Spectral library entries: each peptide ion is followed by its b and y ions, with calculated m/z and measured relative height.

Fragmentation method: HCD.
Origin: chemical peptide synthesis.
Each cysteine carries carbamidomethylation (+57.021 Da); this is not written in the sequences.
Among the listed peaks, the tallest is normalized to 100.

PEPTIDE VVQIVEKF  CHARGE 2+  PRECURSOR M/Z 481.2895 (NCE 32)
294.1812 [100] y2; 199.1441 [84] b2; 763.4349 [76] y6; 522.2922 [72] y4; 327.2027 [65] b3
423.2238 [64] y3; 635.3763 [62] y5; 166.0863 [43] y1; 862.5033 [26] y7; 440.2867 [18] b4
261.6497 [10] y4++; 539.3552 [3] b5

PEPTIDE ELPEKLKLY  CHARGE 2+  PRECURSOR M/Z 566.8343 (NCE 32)
445.7709 [100] y7++; 890.5346 [29] y7; 182.0812 [14] y1; 664.4392 [13] y5; 243.1339 [9] b2
295.1652 [9] y2; 423.2602 [8] y3; 793.4818 [8] y6; 536.3442 [6] y4; 502.3130 [5] y8++
476.2973 [1] b8++

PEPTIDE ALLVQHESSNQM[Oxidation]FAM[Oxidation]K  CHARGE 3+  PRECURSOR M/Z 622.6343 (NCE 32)
185.1284 [100] b2; 841.3873 [48] y14++; 298.2125 [35] b3; 671.2817 [33] y11++; 365.1853 [32] y3
512.2537 [31] y4; 294.1482 [27] y2; 147.1128 [26] y1; 784.8452 [26] y13++; 659.2891 [19] y5
1075.4547 [14] y9; 735.3110 [13] y12++; 1204.4973 [11] y10; 604.3069 [9] b11++; 787.3477 [8] y6
1341.5562 [8] y11; 901.3906 [6] y7; 988.4227 [6] y8; 1079.5480 [5] b10; 791.4410 [4] b7
965.5051 [4] b9; 330.1482 [3] y5++; 394.1775 [3] y6++; 397.2809 [3] b4; 540.2776 [3] b10++
878.4730 [3] b8; 662.3984 [2] b6; 677.8246 [2] b12++; 897.9293 [2] y15++; 1207.6066 [2] b11

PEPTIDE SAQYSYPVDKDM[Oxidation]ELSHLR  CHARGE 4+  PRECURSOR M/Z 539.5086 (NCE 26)
728.3666 [100] y12++; 485.9135 [74] y12+++; 660.9718 [49] b17+++; 540.2679 [40] y13+++; 623.6331 [32] y15+++
159.0764 [25] b2; 630.3061 [15] y10++; 853.4143 [15] y14++; 287.1350 [13] b3; 809.8983 [12] y13++
679.8403 [10] y11++; 512.2939 [9] y4; 569.2786 [9] y14+++; 666.3193 [7] y16+++; 572.7926 [4] y9++
425.2619 [3] y3; 450.1983 [3] b4; 537.2303 [3] b5; 175.1190 [2] y1; 288.2030 [2] y2
451.2317 [2] y7++; 570.2720 [2] b10++; 625.3780 [2] y5; 934.9460 [2] y15++; 313.1927 [1] y5++
508.7451 [1] y8++; 754.4206 [1] y6; 1016.4830 [1] y8

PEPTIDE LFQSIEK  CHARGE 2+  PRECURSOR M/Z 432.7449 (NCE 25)
604.3301 [100] y5; 751.3985 [67] y6; 261.1598 [25] b2; 476.2715 [23] y4; 376.2029 [9] y6++
147.1128 [6] y1; 276.1554 [5] y2; 389.2395 [4] y3; 302.6687 [2] y5++

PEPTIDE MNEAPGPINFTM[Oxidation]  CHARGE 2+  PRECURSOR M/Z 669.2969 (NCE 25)
892.4233 [100] y8; 446.1704 [37] b4; 166.0532 [36] y1; 375.1333 [31] b3; 267.1009 [25] y2
246.0907 [20] b2; 810.3815 [11] b8; 528.2123 [9] y4; 1071.4928 [9] b10; 1172.5405 [9] b11
738.3491 [8] y6; 414.1693 [7] y3; 795.3705 [6] y7; 924.4244 [6] b9; 963.4604 [6] y9
600.2446 [4] b6

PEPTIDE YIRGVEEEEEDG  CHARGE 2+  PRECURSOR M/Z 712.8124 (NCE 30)
976.4734 [100] b8; 1105.5160 [96] b9; 847.4308 [85] b7; 191.0663 [75] y2; 718.3882 [62] b6
1234.5586 [42] b10; 589.3456 [41] b5; 488.7404 [30] b8++; 433.2558 [22] b3; 553.2617 [17] b9++
320.1089 [12] y3; 1148.4702 [12] y10; 424.2191 [10] b7++; 277.1547 [9] b2; 449.1514 [5] y4
490.2773 [5] b4; 617.7830 [5] b10++; 675.2964 [4] b11++

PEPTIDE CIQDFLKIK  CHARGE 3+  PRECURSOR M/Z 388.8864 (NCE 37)
260.1969 [100] y2; 147.1128 [98] y1; 388.2918 [49] y3; 501.3759 [32] y4; 274.1220 [31] b2
648.4443 [11] y5; 402.1806 [10] b3; 517.2075 [10] b4; 763.4713 [6] y6; 324.7258 [5] y5++
251.1916 [3] y4++; 382.2393 [2] y6++; 891.5298 [2] y7

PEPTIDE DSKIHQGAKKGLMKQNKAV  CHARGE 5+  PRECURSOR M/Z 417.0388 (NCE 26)
494.7841 [100] y9++; 458.2746 [78] y13+++; 365.2086 [67] b10+++; 466.2733 [67] y8++; 118.0863 [44] y1
500.9608 [44] y14+++; 508.2889 [44] b14+++; 291.1557 [33] b5++; 355.1850 [33] b6++; 372.8901 [33] y10+++
409.7313 [33] y7++; 483.2618 [33] b9++; 546.6471 [33] y15+++; 581.3042 [33] b5; 584.3418 [33] y16+++
189.1234 [22] y2; 203.0663 [22] b2; 431.2613 [22] y4; 465.5906 [22] b13+++; 558.8315 [22] y10++
559.3198 [22] y5; 216.1343 [11] y4++; 280.1635 [11] y5++; 444.2453 [11] b4; 687.4148 [11] y6

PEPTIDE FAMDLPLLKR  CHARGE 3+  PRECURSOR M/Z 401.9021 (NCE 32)
626.4348 [100] y5; 313.7210 [43] y5++; 854.5458 [25] y7; 175.1190 [22] y1; 529.3820 [18] y4
416.2980 [17] y3; 739.5189 [15] y6; 219.1128 [13] b2; 370.2631 [10] y6++; 303.2139 [7] y2
493.2968 [5] y8++; 427.7766 [2] y7++; 465.1802 [2] b4; 528.8154 [2] y9++; 265.1947 [1] y4++